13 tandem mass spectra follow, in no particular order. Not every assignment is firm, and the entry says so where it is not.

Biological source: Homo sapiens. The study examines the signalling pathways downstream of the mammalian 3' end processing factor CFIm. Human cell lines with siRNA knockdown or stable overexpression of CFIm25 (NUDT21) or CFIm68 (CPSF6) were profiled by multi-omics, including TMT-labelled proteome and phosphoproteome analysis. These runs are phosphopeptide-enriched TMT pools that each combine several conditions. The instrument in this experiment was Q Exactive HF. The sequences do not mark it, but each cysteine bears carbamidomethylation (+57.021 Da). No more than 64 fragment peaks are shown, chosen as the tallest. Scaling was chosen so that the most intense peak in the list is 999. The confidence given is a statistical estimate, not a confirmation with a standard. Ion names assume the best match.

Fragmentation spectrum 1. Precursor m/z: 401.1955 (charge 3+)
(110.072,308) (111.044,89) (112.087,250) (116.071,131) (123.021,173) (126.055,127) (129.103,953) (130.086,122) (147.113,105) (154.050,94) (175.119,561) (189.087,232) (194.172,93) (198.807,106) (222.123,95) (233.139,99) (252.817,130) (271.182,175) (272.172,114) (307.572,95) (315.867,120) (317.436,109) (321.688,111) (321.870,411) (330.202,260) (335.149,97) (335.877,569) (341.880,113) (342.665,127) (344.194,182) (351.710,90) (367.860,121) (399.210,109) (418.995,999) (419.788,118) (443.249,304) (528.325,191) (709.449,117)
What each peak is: -
Peptide call: no confident match

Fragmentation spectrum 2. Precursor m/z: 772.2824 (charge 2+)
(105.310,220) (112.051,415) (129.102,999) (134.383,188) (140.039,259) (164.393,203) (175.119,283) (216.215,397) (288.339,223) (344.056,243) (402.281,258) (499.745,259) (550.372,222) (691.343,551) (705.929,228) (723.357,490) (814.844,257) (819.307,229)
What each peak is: -
Peptide call: unknown

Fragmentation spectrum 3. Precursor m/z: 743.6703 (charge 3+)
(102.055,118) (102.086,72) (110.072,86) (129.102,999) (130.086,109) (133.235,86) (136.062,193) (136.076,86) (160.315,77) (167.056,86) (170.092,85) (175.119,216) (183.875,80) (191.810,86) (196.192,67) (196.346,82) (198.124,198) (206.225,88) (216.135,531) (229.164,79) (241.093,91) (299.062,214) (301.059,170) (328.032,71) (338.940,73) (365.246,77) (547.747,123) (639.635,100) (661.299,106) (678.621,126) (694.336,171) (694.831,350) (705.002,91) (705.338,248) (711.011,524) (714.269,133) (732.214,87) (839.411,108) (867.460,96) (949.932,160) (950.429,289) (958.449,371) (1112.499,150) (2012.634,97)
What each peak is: -
Peptide call: none found

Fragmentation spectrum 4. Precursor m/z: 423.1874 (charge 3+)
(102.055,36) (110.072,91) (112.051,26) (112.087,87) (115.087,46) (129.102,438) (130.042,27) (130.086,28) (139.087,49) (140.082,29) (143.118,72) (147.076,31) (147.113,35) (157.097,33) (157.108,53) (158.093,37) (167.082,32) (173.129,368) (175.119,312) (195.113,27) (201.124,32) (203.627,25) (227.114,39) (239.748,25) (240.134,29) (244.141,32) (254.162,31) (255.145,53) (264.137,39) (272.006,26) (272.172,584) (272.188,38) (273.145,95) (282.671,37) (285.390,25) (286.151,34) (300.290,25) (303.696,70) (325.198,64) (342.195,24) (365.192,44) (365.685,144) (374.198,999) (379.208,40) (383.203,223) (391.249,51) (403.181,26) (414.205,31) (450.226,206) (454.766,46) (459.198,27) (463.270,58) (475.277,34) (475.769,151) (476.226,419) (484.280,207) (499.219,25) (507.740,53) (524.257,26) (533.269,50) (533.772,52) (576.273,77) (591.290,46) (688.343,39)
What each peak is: -
Peptide call: no reliable match

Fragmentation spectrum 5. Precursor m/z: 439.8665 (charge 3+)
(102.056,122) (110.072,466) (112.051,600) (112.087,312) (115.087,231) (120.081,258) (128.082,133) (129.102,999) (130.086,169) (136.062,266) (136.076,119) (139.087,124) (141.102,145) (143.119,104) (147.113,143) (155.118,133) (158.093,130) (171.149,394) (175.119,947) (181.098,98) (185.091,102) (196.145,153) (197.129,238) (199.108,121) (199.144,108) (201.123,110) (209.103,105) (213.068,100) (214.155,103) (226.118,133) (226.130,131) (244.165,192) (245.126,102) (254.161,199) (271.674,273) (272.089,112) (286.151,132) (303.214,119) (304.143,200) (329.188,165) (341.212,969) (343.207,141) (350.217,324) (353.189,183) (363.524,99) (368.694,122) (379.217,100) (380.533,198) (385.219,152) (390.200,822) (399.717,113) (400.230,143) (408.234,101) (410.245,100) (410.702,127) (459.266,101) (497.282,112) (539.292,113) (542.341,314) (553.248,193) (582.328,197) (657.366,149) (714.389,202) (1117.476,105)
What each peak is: -
Peptide call: no peptide assigned

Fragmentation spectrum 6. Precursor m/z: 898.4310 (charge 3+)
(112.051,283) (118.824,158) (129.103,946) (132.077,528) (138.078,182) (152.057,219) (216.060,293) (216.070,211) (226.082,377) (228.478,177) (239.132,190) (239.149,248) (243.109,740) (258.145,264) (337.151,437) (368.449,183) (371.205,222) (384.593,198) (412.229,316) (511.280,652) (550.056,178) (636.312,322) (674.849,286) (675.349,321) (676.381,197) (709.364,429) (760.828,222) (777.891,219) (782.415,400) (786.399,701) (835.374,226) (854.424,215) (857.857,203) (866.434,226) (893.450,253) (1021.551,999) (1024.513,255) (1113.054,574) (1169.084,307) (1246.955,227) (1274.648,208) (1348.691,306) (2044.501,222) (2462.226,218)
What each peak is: -
Peptide call: unassigned

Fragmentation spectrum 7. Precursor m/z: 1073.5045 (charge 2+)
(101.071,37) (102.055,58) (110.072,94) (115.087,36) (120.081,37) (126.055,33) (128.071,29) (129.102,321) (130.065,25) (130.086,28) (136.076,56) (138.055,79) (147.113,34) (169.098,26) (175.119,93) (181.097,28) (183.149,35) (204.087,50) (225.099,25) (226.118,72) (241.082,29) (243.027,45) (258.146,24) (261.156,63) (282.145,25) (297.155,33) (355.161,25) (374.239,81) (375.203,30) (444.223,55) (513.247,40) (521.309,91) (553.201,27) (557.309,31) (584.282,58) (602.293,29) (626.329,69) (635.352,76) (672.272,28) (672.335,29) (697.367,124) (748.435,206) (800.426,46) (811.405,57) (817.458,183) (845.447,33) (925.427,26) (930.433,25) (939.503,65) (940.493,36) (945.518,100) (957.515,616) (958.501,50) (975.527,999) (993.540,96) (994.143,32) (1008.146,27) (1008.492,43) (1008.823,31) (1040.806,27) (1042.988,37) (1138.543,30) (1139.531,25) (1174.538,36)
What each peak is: -
Peptide call: unassigned

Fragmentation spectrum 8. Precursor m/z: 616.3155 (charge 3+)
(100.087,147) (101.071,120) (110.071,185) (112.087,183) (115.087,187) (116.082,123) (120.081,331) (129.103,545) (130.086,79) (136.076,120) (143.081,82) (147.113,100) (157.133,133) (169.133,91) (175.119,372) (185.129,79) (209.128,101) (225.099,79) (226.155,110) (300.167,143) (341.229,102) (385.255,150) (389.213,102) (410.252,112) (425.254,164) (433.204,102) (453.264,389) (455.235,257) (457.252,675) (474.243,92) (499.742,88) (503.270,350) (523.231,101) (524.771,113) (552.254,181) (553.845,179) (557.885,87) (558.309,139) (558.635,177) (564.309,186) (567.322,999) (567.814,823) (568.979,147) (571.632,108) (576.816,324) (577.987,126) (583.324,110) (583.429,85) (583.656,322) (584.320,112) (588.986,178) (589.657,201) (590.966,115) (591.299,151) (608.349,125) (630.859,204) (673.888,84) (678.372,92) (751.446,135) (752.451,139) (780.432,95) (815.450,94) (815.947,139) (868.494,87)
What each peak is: -
Peptide call: unassigned

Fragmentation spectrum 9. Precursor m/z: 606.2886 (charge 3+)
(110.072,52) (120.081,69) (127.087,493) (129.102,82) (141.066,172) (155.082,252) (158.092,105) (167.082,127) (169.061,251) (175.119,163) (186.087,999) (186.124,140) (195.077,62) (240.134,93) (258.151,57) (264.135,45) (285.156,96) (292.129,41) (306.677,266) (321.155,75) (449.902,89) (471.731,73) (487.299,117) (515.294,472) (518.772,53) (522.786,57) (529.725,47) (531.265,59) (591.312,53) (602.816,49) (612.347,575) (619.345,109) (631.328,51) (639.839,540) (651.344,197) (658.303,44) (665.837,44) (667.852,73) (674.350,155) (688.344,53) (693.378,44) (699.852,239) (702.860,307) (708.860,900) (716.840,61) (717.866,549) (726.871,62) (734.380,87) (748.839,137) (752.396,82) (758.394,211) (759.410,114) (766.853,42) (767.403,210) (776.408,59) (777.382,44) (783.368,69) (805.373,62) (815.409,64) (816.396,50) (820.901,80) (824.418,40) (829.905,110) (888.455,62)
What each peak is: 175.119 -> y1 | 515.294 -> y5 | 258.151 -> y5(2+) | 612.347 -> y6 | 306.677 -> y6(2+) | 759.410 -> y7 | 888.455 -> y8 | 522.786 -> y9(2+) | 591.312 -> y10(2+) | 639.839 -> y11(2+) | 766.853 -> y13(2+) | 816.396 -> y14(2+) | 186.087 -> b2 | 285.156 -> b3 | 529.725 -> b9(2+) | 631.328 -> y11-NH3(2+) | 674.350 -> y12-H3PO4(2+) | 717.866 -> y13-H3PO4(2+) | 767.403 -> y14-H3PO4(2+) | 824.418 -> y15-H3PO4(2+) | 169.061 -> b2-NH3 | 158.092 -> a2 | 110.072 -> imm. H | 120.081 -> imm. F
Peptide call: ANVSS[+79.9663]PHREFPPATAR
Probability: 0.98
Matched intensity: 50%
Cleavages seen: 10 of 15
Protein match: Proteasome inhibitor PI31 subunit (PSMF1, Q92530)
Stretches of unproven order: A1-N2, S4-S5, P12-A15

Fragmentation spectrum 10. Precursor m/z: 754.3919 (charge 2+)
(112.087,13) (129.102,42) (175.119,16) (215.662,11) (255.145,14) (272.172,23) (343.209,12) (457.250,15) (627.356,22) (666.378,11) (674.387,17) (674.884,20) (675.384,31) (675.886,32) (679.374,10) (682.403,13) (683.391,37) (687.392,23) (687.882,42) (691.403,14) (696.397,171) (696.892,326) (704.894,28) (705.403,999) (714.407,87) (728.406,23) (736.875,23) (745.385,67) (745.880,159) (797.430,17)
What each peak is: -
Peptide call: none found

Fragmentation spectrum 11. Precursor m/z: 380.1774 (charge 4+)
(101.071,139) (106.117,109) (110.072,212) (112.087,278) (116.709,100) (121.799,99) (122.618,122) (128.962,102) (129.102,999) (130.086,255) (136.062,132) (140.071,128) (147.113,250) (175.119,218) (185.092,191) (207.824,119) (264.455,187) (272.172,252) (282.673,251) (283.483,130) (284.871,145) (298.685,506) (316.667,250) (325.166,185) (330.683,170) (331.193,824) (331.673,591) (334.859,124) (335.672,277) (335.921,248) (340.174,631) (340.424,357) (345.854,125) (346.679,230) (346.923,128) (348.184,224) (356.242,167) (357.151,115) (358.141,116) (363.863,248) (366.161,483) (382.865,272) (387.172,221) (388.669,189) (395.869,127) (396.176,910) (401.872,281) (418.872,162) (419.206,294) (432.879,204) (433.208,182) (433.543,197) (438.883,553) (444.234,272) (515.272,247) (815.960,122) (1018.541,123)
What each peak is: -
Peptide call: none found

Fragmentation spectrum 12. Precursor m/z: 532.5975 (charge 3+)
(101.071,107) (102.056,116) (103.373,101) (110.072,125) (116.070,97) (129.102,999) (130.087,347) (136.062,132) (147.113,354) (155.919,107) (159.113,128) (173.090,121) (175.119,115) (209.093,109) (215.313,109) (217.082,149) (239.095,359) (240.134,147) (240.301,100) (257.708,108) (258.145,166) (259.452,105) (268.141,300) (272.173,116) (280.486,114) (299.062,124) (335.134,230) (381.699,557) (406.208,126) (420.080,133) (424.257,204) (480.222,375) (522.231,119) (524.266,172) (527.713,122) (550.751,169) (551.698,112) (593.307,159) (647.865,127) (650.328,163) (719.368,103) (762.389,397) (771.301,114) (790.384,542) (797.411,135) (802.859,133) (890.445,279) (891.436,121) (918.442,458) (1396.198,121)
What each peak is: -
Peptide call: no reliable match

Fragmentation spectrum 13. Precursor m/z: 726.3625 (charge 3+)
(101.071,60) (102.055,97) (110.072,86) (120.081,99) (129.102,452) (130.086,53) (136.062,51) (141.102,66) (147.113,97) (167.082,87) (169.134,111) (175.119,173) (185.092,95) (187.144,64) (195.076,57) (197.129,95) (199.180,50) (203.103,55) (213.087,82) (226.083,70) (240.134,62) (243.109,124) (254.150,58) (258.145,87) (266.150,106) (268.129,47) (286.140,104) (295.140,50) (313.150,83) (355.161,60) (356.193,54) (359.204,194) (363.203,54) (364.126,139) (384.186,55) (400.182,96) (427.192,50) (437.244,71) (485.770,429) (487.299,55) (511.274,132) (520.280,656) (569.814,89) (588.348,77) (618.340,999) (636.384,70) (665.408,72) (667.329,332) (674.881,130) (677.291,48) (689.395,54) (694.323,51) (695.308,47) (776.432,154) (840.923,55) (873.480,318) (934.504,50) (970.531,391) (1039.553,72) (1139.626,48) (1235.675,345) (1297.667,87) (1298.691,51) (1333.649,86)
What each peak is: -
Peptide call: unidentified